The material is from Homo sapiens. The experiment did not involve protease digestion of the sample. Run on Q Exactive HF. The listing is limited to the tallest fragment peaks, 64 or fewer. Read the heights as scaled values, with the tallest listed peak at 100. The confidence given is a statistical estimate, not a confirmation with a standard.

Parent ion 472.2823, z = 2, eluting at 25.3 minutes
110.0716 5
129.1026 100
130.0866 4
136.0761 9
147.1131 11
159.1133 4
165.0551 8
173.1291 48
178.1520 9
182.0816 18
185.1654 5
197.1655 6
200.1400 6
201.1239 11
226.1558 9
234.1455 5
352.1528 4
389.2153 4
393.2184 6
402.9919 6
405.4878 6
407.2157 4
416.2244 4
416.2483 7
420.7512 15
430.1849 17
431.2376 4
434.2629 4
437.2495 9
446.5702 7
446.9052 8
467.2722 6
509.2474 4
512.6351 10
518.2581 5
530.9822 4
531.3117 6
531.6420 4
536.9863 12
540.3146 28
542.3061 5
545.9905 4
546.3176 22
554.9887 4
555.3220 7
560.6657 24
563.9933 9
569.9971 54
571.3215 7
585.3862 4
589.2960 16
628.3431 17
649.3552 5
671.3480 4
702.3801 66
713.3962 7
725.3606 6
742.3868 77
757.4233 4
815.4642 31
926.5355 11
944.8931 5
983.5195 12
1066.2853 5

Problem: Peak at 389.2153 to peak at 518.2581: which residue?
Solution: The spacing of 129.0428 matches glutamate (E), whose residue mass is 129.0426.

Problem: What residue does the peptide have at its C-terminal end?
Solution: Lysine, written K.

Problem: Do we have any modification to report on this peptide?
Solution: No, none to report.

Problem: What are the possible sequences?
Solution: {"KILAEGGGAK": "99%"}

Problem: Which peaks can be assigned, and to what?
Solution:
129.1026,y1-H2O+
130.0866,y1-NH3+
147.1131,y1+
200.1400,y2-H2O+
201.1239,y2-NH3+
389.2153,y5+
518.2581,y6+
589.2960,y7+
702.3801,y8+
815.4642,y9+
Looks chimeric with: SLNGHSLSK, charge 2, m/z 471.75; its peaks: y2+ 234.1455, y4+ 434.2629, b5+ 509.2474, y5+ 571.3215, y6+ 628.3431, y7+ 742.3868